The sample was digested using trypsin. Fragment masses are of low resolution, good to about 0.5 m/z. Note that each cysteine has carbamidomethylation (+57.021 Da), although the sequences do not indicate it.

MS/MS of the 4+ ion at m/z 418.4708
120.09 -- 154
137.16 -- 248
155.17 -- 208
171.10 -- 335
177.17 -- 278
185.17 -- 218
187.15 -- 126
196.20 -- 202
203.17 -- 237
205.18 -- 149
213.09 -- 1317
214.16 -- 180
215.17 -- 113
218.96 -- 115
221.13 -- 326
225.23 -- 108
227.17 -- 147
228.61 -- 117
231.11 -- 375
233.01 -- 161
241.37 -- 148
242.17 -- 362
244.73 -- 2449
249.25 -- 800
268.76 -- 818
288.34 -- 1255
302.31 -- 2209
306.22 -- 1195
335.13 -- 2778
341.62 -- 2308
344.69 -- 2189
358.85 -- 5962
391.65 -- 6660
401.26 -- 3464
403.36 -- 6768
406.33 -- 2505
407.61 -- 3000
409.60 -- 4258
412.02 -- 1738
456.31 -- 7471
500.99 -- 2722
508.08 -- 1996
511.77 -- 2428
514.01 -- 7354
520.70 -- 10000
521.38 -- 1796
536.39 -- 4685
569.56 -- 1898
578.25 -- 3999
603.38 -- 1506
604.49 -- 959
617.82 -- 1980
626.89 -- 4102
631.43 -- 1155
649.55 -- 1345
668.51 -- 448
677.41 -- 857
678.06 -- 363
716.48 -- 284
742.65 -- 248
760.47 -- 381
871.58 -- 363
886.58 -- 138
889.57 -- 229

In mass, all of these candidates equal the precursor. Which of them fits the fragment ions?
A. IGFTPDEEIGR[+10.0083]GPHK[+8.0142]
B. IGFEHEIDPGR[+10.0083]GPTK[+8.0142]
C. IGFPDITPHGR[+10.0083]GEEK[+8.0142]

Answer: A

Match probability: 0.99
Assignments: 120.09 = Imm-F; 137.16 = y1-18; 155.17 = y1; 171.10 = b2; 391.65 = y7^2; 401.26 = b4-18; 456.31 = y8^2; 511.77 = y9-18^2; 520.70 = y9^2; 578.25 = y10^2; 603.38 = a6; 617.82 = y11-18^2; 626.89 = y11^2; 631.43 = b6; 668.51 = y12-18^2; 677.41 = y12^2; 760.47 = b7; 889.57 = b8